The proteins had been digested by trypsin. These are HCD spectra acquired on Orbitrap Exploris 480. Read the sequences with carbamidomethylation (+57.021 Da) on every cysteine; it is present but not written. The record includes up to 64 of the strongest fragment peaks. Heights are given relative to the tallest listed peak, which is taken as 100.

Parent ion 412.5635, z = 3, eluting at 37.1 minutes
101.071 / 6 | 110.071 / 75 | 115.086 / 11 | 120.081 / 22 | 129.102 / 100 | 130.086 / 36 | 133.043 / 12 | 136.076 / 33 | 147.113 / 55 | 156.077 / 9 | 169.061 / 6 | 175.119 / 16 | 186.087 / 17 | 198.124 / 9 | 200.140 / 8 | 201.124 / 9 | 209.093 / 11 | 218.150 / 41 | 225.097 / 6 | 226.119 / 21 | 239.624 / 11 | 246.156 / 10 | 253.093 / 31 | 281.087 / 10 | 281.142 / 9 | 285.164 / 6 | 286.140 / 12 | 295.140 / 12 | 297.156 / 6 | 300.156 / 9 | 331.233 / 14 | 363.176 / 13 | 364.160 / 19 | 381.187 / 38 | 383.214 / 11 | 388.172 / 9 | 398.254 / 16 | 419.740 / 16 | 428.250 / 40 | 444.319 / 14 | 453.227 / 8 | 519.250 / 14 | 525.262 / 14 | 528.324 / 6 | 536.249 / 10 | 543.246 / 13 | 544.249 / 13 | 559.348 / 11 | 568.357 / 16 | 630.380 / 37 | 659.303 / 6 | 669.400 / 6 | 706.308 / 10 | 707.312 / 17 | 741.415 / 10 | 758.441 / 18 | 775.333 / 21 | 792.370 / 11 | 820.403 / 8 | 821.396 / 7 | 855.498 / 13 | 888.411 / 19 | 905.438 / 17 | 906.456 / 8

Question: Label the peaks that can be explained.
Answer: 147.11 -> y1 +K; 218.15 -> y2 +A; 331.23 -> y3 +I; 444.32 -> y4 +I; 559.35 -> y5 +D; 630.38 -> y6 +A; 758.44 -> y7 +Q; 855.50 -> y8 +P; 428.25 -> y8^2; 381.19 -> b3 +KDH; 239.62 -> b4^2 +P; 792.37 -> b7 +QAD; 905.44 -> b8 +I; 453.23 -> b8^2; 129.10 -> y1-H2O; 130.09 -> y1-NH3; 200.14 -> y2-H2O; 201.12 -> y2-NH3; 741.42 -> y7-NH3; 419.74 -> y8-NH3^2; 226.12 -> b2-H2O; 363.18 -> b3-H2O; 364.16 -> b3-NH3; 295.14 -> b5-NH3^2; 775.33 -> b7-NH3; 388.17 -> b7-NH3^2; 888.41 -> b8-NH3; 225.10 -> internal DH-CO; 253.09 -> internal DH; 297.16 -> internal PQA; 300.16 -> internal ADI; 101.07 -> imm Q; 110.07 -> imm H

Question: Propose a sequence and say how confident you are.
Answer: KDHPQADIIAK
Est. probability: 0.99

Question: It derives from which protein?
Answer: O-succinylhomoserine sulfhydrylase (metZ, Q1MLV5, Rhizobium johnstonii), residues 290 to 300; it is shared, with other genes numbering 2.

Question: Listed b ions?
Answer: b3, b4, b7 and b8.

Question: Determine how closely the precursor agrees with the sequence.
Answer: Error in ppm: +1.4 (calculated m/z 412.5629).